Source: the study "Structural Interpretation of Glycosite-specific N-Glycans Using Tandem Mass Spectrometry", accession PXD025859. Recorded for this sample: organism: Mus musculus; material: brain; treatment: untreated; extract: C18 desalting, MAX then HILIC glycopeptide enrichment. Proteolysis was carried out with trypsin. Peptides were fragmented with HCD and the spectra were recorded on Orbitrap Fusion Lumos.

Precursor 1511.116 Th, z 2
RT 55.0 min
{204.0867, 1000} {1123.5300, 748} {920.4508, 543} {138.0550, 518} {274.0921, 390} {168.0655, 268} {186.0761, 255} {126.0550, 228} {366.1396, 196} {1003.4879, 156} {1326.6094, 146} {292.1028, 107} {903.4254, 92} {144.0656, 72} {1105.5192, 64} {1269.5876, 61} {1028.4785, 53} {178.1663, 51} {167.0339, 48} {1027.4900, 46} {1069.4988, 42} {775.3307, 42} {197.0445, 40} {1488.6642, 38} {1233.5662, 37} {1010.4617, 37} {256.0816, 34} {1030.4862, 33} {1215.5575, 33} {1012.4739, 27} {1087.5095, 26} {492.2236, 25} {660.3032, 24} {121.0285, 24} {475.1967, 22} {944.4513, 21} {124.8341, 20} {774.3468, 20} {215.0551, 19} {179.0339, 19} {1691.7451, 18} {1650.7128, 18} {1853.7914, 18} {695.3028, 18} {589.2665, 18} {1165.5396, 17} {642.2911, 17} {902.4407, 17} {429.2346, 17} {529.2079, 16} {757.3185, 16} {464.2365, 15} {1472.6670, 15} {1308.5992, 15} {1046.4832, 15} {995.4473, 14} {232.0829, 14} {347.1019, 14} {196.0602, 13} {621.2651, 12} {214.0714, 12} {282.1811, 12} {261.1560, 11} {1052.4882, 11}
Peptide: LSVEC(+57.02)AN(+2100.76)K (highly likely)
PTMs: carbamidomethylation on C5 and an N-glycan of composition HexNAc5Hex4Fuc1NeuAc1 on N7
Calculated mass: 3020.2048 Da
Share of listed intensity explained: 76%
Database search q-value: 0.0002
Protein match: Synaptophysin (Syp, Q62277)
Residues: 53-60
Precursor neutral mass: 3020.217 Da
Ions assigned:
HexNAc oxonium: 204.0867
Y1: 1123.5300
Y0: 920.4508
HexNAc fragment oxonium: 138.0550
NeuAc-H2O oxonium: 274.0921
HexNAc-2H2O oxonium: 168.0655
HexNAc-H2O oxonium: 186.0761
HexHexNAc oxonium: 366.1396
Y2: 1326.6094
NeuAc oxonium: 292.1028
HexNAc fragment oxonium: 144.0656
Y1+Fuc: 1269.5876
Y3: 1488.6642
y4: 492.2236
b6: 660.3032
y4-NH3: 475.1967
b7: 774.3468
Y4: 1650.7128
b5: 589.2665
b6-H2O: 642.2911
b4: 429.2346
b7-NH3: 757.3185
Y2+Fuc: 1472.6670
y5: 621.2651
b3-H2O: 282.1811
y2: 261.1560